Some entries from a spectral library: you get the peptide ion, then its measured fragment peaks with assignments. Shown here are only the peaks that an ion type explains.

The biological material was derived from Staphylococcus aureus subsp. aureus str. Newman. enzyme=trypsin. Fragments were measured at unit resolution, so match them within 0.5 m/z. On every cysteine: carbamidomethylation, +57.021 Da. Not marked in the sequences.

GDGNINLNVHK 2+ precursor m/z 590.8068
266.17	61	y2-H2O
284.19	75	y2
326.06	38	b4-H2O
344.20	34	b4
383.22	33	y3
440.18	107	b5-NH3
457.28	70	b5
476.18	203	y8^2
497.24	184	y4
504.83	715	y9^2
562.54	85	y10^2
581.93	999	precursor-H2O^2
610.39	121	y5
667.30	53	b7-NH3
684.38	60	b7
707.47	116	y6-NH3
724.45	718	y6
725.45	104	y6 13C
781.45	38	b8-NH3
798.52	32	b8
819.51	29	y7-H2O
837.50	221	y7
879.41	22	b9-H2O
880.49	59	b9-NH3
897.43	78	b9
1008.69	26	y9
1016.64	15	b10-H2O
1017.55	39	b10-NH3
1034.53	144	b10
1035.53	23	b10 13C
Confidence in the match: 99%

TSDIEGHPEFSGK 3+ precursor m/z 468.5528
161.04	21	a2
189.08	47	b2
286.14	22	b3-H2O
304.15	25	b3
332.75	39	y6^2
429.78	78	y8^2
494.33	101	y9^2
550.81	171	y10^2
608.42	999	y11^2
642.85	36	y12-H2O^2
651.95	202	y12^2
664.42	45	y6
Confidence in the match: 99%

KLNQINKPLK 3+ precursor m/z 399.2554
147.13	45	y1
225.25	33	b2-NH3
300.17	40	y5^2
339.28	108	b3-NH3 or y3-H2O
357.30	165	y3
393.63	167	precursor-H2O^3
467.29	299	b4-NH3 or y4-H2O
477.87	269	y8^2
484.39	95	b4
525.59	287	b9^2
534.45	999	y9^2
580.44	110	b5-NH3
597.44	49	b5
599.44	291	y5
711.51	29	b6
Confidence in the match: 99%